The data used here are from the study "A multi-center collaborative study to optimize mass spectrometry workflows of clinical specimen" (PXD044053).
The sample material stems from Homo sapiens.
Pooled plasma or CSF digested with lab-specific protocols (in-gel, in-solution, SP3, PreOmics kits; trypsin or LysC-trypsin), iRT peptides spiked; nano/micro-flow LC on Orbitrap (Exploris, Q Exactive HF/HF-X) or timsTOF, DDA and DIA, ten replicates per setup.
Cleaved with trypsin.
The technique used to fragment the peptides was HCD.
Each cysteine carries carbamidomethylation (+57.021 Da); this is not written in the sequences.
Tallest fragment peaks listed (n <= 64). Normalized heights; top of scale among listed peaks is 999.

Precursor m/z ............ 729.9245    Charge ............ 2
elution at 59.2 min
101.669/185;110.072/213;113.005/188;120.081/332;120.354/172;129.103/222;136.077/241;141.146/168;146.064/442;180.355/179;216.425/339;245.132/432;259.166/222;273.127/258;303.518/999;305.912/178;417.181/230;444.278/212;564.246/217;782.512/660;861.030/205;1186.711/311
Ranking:
#1 (+42.01)-MVSGFIPLKPTVK - 35%
Precursor neutral mass: 1457.834 Da
Labelled peaks:
m/z 120.081: imm(F)
m/z 129.103: y1-18
m/z 146.064: a1
m/z 245.132: a2
m/z 273.127: b2
m/z 417.181: b4
m/z 444.278: y4
m/z 564.246: b5
m/z 782.512: y7
m/z 1186.711: y11